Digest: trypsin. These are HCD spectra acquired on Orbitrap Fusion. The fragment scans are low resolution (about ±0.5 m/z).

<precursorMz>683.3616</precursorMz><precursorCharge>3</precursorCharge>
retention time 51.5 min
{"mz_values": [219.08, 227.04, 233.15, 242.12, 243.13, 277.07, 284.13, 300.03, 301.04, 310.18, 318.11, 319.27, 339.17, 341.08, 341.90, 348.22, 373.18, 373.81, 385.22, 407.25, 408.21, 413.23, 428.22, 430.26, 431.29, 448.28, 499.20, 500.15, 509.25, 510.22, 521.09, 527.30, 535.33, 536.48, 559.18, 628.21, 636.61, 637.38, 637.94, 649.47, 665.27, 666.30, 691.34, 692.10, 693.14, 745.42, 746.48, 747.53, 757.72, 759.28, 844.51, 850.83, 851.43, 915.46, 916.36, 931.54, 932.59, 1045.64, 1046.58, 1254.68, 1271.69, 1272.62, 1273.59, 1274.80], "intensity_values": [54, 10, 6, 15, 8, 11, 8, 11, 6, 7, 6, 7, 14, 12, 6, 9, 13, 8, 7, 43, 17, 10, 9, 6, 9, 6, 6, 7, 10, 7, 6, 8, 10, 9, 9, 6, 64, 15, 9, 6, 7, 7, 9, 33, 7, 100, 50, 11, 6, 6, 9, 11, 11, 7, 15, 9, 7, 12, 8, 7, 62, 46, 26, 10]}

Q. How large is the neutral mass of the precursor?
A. It is 2047.063 Da, since (m/z − 1.00728) × 3 gives that value.

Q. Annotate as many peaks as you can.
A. y2 at 310.18, y3 at 407.25, y4 at 535.33, y6 at 745.42, y6 2+ at 373.18, y7 at 844.51, y8 at 931.54, y9 at 1045.64, y11 at 1271.69, y11 2+ at 636.61, y15 2+ at 851.43, y16 2+ at 915.46, b2 at 219.08, b3 at 348.22, b10 2+ at 559.18, y11-NH3 at 1254.68, y12-H2O 2+ at 691.34, b7-H2O at 759.28, b13-H2O 2+ or y12-NH3 2+ at 692.10, y3 iso1 at 408.21, y6 iso1 at 746.48, y8 iso1 at 932.59, y9 iso1 at 1046.58, y11 iso1 at 1272.62

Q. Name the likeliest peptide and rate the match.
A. AFESTLQPENSVPIKPYK (near certain)

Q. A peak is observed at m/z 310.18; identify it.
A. m/z 310.18, ion y2, the last 2 residues (YK), charge 1+.

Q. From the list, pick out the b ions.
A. b2, b3 and b10.